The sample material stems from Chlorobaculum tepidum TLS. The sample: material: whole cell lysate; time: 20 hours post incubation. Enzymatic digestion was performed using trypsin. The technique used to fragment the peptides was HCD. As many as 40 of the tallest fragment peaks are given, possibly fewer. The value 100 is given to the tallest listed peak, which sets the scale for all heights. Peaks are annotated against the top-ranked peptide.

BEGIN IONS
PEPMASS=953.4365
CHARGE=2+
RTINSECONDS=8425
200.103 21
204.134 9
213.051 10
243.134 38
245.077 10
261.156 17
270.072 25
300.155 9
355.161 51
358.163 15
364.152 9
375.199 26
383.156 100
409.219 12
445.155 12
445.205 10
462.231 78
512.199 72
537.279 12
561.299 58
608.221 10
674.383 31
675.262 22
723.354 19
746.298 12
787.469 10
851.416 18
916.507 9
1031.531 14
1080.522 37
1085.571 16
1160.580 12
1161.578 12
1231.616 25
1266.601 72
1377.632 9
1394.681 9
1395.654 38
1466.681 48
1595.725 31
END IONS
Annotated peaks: 204.134 is y2+ +GK; 261.156 is y3+ +G; 375.199 is y4+ +N; 462.231 is y5+ +S; 561.299 is y6+ +V; 674.383 is y7+ +I; 787.469 is y8+ +I; 916.507 is y9+ +E; 1031.531 is y10+ +D; 1160.580 is y11+ +E; 1231.616 is y12+ +A; 1394.681 is y13+ +Y; 213.051 is b2+ +DN(-nh3); 270.072 is b3+ +G; 383.156 is b4+ +L; 512.199 is b5+ +E; 675.262 is b6+ +Y; 746.298 is b7+ +A; 445.205 is y5-NH3+; 355.161 is a4+; 243.134 is int(LE); 245.077 is int(ED); 300.155 is int(GLE); 358.163 is int(DEI); 364.152 is int(EYA); 445.155 is int(AEDE); 1161.578 is y11+ 13C
Candidates, best first:
  DN(-nh3)GLEYAEDEIIVSNGGK 70%
  something else 30%
Measured neutral mass: 1904.858 Da